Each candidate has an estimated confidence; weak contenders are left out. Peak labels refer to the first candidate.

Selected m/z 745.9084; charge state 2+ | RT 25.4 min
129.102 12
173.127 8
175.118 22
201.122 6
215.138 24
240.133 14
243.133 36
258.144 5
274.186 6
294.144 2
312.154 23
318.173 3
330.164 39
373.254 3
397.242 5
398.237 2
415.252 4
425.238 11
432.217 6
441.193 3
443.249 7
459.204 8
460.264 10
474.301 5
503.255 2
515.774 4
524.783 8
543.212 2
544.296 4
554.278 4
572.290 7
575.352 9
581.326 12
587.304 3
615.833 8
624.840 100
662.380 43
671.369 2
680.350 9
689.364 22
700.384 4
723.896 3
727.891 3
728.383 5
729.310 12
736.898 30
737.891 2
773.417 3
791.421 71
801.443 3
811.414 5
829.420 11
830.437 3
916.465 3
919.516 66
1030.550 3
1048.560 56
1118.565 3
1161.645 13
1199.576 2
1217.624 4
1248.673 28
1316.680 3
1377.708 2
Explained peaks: y1 = 175.12, y2 = 274.19, y3 = 373.25, y4 = 474.30, y5 = 575.35, y6 = 662.38, y7 = 791.42, y8 = 919.52, y8++ = 460.26, y9 = 1048.56, y9++ = 524.78, y10 = 1161.65, y10++ = 581.33, y11 = 1248.67, y11++ = 624.84, y12 = 1377.71, y12++ = 689.36, b2 = 243.13, b3 = 330.16, b4 = 443.25, b5 = 572.29, b6 = 700.38, b7 = 829.42, b8 = 916.47, b11 = 1217.62, b12 = 1316.68, y7-H2O = 773.42, y9-H2O = 1030.55, y9-H2O++ = 515.77, y11-H2O++ = 615.83, y12-H2O++ = 680.35, b3-H2O = 312.15, b4-H2O = 425.24, b5-H2O = 554.28, b7-H2O = 811.41, a2 = 215.14, a4 = 415.25, a5 = 544.30, p-H2O++ = 736.90, internal SI-CO = 173.13, internal SI = 201.12, internal EK-H2O = 240.13, internal EK = 258.14, internal ESIE = 459.20
Proposed peptide: LESIEKESTTVVR
Probability: 0.50
Could also be: LESLEKESTTVVR [0.50]
The sequence fits with Ile and with Leu.

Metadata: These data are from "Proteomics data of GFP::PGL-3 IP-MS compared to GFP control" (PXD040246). In terms of species, the sample is from Caenorhabditis elegans. Recorded for this sample: material: embryos; treatment: heat stress (26 °C); extract: GFP-Trap immunoprecipitation. Digestion protease: trypsin. Fragmentation: HCD; instrument: Orbitrap Exploris 480.